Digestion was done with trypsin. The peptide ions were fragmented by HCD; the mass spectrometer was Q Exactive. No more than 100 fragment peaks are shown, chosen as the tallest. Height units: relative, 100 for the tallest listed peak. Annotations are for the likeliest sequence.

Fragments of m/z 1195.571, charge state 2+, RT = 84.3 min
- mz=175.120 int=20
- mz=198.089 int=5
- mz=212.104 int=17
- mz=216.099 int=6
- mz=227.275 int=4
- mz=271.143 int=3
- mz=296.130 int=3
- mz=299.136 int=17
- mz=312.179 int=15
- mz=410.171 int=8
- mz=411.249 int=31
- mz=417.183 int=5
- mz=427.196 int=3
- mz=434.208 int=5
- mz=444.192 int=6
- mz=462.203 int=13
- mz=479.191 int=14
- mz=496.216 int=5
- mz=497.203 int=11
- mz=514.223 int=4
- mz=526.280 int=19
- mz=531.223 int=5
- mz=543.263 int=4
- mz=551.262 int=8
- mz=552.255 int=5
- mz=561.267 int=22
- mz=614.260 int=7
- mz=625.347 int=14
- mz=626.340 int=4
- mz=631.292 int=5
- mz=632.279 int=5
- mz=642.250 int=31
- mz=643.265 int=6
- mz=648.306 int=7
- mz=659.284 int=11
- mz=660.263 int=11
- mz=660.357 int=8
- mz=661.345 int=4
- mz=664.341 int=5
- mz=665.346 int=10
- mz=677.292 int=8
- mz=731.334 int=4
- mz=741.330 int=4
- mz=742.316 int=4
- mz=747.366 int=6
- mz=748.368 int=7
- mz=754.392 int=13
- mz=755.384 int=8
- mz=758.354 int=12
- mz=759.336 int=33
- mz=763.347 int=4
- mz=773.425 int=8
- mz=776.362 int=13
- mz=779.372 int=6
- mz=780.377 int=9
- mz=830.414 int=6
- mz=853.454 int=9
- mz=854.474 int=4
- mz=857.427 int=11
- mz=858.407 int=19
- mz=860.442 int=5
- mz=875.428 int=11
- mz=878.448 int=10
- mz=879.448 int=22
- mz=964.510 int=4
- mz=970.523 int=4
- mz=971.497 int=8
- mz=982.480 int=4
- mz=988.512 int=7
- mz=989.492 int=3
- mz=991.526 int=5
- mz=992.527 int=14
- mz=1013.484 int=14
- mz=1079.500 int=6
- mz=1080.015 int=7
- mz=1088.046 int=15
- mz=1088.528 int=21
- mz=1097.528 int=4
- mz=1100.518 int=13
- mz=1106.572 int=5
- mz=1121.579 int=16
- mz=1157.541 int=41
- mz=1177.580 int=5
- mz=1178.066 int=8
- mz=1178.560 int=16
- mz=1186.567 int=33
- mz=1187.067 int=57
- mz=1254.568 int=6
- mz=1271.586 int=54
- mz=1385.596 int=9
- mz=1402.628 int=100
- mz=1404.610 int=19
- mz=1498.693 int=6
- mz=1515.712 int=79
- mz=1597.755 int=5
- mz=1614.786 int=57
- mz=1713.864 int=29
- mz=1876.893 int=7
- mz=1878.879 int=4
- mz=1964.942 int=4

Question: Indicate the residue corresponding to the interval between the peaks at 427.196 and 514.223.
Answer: The gap amounts to 87.027; the matching residue is serine (S) at residue mass 87.032.

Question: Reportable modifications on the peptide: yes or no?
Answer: Yes. The peptide carries the following: carbamidomethylation on C14.

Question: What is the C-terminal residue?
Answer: Arginine, R.

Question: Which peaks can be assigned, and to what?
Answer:
ion	m/z
y1	175.120
y2	312.179
y3	411.249
y4	526.280
y5	625.347
y6	754.392
y7	853.454
y8	1013.484
y9	1100.518
y10	1157.541
y11	1271.586
y12	1402.628
y13	1515.712
y13^2	758.354
y14	1614.786
y15	1713.864
y15^2	857.427
y16	1876.893
y17^2	982.480
b2	216.099
b4	427.196
b5	514.223
b6	677.292
b7	776.362
b8	875.428
b9	988.512
y11-NH3	1254.568
y12-NH3	1385.596
y13-NH3	1498.693
y14-NH3	1597.755
y19-NH3^2	1079.500
b2-H2O	198.089
b3-NH3	296.130
b4-NH3	410.171
b5-H2O	496.216
b5-NH3	497.203
b6-H2O	659.284
b6-NH3	660.263
b7-NH3	759.336
b8-NH3	858.407
b9-NH3	971.497
a7	748.368
prec-H2O^2	1186.567
prec-NH3^2	1187.067
int. PN	212.104
int. SPN	299.136
int. PNSY	462.203
int. PNSYV	561.267

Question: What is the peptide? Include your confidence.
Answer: QSPNSYVVIMNGSC(cam)VEVDVHR
Assignment confidence: firm, 99%

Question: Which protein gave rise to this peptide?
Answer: Acetyl-CoA carboxylase 1 (ACACA, Q13085), residues 688 to 708.

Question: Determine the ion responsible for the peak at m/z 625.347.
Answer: m/z 625.347 = y5; the last 5 residues (VDVHR), charge 1+.

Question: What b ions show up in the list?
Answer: b2, b4, b5, b6, b7, b8 and b9.